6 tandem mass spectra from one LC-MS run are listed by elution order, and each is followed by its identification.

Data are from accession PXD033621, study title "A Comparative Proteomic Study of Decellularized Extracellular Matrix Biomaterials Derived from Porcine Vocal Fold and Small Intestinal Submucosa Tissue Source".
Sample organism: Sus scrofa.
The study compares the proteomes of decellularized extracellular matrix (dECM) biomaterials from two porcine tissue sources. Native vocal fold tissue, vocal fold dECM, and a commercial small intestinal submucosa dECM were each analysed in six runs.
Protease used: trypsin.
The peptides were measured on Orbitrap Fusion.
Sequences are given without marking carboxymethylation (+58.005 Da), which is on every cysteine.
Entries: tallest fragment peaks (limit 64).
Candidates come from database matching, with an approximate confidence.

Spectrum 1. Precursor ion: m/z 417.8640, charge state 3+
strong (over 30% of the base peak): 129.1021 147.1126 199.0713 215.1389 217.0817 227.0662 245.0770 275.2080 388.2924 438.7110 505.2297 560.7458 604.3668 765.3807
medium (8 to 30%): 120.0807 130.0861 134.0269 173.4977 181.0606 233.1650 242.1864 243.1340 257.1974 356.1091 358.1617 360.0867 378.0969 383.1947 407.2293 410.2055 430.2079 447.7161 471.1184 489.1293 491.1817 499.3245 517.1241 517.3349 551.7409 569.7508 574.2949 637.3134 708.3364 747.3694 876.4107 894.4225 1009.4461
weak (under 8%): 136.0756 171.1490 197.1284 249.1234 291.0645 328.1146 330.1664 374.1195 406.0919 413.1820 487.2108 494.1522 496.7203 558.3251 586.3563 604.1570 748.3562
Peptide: LEDECSELKK [99%]
Modifications: only the fixed ones
Mass error: +0.1 ppm
Explained intensity: 80%
Backbone bonds with an ion: 9 of 9
Annotated peaks: y(1)-H2O+ = 129.1021, y(1)-NH3+ = 130.0861, y(1)+ = 147.1126, internal SE-H2O = 199.0713, a(2)+ = 215.1389, internal SE = 217.0817, internal ED-H2O = 227.0662, internal LK = 242.1864, b(2)+ = 243.1340, internal ED = 245.0770, y(2)-H2O+ = 257.1974, y(2)+ = 275.2080, internal EC = 291.0645, a(3)+ = 330.1664, internal EDE-H2O = 356.1091, b(3)+ = 358.1617, internal ECS-H2O = 360.0867, internal EDE = 374.1195, internal ECS = 378.0969, y(6)++ = 383.1947, y(3)+ = 388.2924, internal DEC = 406.0919, y(7)-H2O++ = 438.7110, y(7)++ = 447.7161, internal CSEL = 491.1817, y(8)-NH3++ = 496.7203, y(4)-H2O+ = 499.3245, y(8)++ = 505.2297, y(4)+ = 517.3349, y(9)-H2O++ = 560.7458, y(9)++ = 569.7508, y(5)-H2O+ = 586.3563, y(5)+ = 604.3668, y(6)-H2O+ = 747.3694, y(6)-NH3+ = 748.3562, y(6)+ = 765.3807, y(7)-H2O+ = 876.4107, y(7)+ = 894.4225, y(8)+ = 1009.4461

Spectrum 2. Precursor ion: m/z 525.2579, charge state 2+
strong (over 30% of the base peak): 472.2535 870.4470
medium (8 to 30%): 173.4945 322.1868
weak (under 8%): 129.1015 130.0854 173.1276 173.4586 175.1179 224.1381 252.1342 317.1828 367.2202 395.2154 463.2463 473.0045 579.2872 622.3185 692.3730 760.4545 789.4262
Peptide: (ac)-M(ox)APLGAEFR [90%]
Modifications: acetylation on the N-terminus and oxidation on M1
Mass error: +0.1 ppm
Explained intensity: 11%
Backbone bonds with an ion: 5 of 8
Annotated peaks: y(1)+ = 175.1179, y(2)+ = 322.1868, y(7)++ = 395.2154, y(5)+ = 579.2872, y(6)+ = 692.3730, y(7)+ = 789.4262

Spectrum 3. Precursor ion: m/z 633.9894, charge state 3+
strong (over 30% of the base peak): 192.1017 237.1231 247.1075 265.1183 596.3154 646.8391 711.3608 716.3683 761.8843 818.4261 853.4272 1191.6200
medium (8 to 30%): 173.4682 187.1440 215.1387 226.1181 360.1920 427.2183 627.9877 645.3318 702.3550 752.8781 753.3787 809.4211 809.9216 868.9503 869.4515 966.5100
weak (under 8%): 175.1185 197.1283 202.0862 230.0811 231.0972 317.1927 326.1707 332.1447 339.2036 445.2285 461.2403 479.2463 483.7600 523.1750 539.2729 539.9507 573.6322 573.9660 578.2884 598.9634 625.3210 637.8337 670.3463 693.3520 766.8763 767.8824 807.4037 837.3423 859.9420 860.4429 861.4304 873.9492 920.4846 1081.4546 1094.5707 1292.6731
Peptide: YTLTETPQLHAAQEAAR [99%]
Modifications: none
Mass error: -1.2 ppm
Explained intensity: 87%
Backbone bonds with an ion: 13 of 16
Annotated peaks: y(1)+ = 175.1185, internal TL-CO = 187.1440, internal TL-H2O = 197.1283, internal TL = 215.1387, internal PQ = 226.1181, internal TE = 231.0972, a(2)+ = 237.1231, b(2)-H2O+ = 247.1075, b(2)+ = 265.1183, y(3)+ = 317.1927, internal TET = 332.1447, internal PQL = 339.2036, b(3)-H2O+ = 360.1920, y(8)++ = 427.2183, internal TLTE = 445.2285, b(4)-H2O+ = 461.2403, b(4)+ = 479.2463, y(9)++ = 483.7600, y(10)-NH3++ = 539.2729, y(11)++ = 596.3154, prec-H2O+++ = 627.9877, y(12)-H2O++ = 637.8337, y(6)+ = 645.3318, y(12)++ = 646.8391, y(13)-H2O++ = 702.3550, y(13)++ = 711.3608, y(7)+ = 716.3683, y(14)-H2O++ = 752.8781, y(14)-H2O++ 13C = 753.3787, y(14)++ = 761.8843, y(15)-H2O++ = 809.4211, y(15)-H2O++ 13C = 809.9216, y(15)++ = 818.4261, y(8)+ = 853.4272, y(16)-H2O++ = 859.9420, y(16)-NH3++ = 860.4429, y(16)++ = 868.9503, y(16)++ 13C = 869.4515, y(9)+ = 966.5100, y(10)+ = 1094.5707, y(11)+ = 1191.6200, y(12)+ = 1292.6731

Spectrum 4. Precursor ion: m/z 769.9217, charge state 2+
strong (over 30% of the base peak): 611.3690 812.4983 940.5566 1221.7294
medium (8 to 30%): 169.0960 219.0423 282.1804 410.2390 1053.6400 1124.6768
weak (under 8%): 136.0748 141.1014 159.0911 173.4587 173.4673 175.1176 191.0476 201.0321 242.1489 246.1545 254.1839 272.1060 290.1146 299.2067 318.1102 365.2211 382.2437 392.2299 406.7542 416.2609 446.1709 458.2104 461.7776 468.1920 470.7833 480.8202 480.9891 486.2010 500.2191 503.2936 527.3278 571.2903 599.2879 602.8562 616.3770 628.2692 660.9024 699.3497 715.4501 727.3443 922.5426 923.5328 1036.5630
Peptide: CGVPAIQPVLSGLAR [99%]
Modifications: only the fixed ones
Mass error: +0.1 ppm
Explained intensity: 93%
Backbone bonds with an ion: 12 of 14
Annotated peaks: internal PA-CO = 141.1014, internal PA = 169.0960, y(1)+ = 175.1176, a(2)+ = 191.0476, b(2)-H2O+ = 201.0321, b(2)+ = 219.0423, internal IQ = 242.1489, y(2)+ = 246.1545, internal PAI = 282.1804, a(3)+ = 290.1146, b(3)+ = 318.1102, y(8)++ = 406.7542, internal PAIQ = 410.2390, y(4)+ = 416.2609, y(9)-H2O++ = 461.7776, b(5)-H2O+ = 468.1920, y(9)++ = 470.7833, b(5)+ = 486.2010, y(5)+ = 503.2936, y(10)++ = 527.3278, a(6)+ = 571.2903, b(6)+ = 599.2879, y(12)-NH3++ = 602.8562, y(12)++ = 611.3690, y(6)+ = 616.3770, y(13)++ = 660.9024, a(7)+ = 699.3497, y(7)+ = 715.4501, b(7)+ = 727.3443, y(8)+ = 812.4983, y(9)-H2O+ = 922.5426, y(9)-NH3+ = 923.5328, y(9)+ = 940.5566, y(10)+ = 1053.6400, y(11)+ = 1124.6768, y(12)+ = 1221.7294

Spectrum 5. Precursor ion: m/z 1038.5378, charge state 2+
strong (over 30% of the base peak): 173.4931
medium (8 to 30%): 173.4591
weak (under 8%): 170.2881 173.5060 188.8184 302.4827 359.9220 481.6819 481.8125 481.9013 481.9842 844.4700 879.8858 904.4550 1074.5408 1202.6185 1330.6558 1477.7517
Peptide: SVIEGLFQQGLMGIETEPK [90%]
Modifications: none
Mass error: +0.1 ppm
Explained intensity: 8%
Backbone bonds with an ion: 5 of 18
Annotated peaks: y(8)+ = 904.4550, y(10)+ = 1074.5408, y(11)+ = 1202.6185, y(12)+ = 1330.6558, y(13)+ = 1477.7517

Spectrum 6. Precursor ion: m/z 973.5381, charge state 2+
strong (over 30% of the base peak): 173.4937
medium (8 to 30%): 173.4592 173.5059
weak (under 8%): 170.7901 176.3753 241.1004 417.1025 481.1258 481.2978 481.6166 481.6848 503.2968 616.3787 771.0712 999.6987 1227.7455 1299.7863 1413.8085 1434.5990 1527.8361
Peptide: GFTLNDAANSLLIITQVR [90%]
Modifications: none
Mass error: -0.8 ppm
Explained intensity: 10%
Backbone bonds with an ion: 4 of 17
Annotated peaks: y(4)+ = 503.2968, y(5)+ = 616.3787, y(11)+ = 1227.7455, y(13)+ = 1413.8085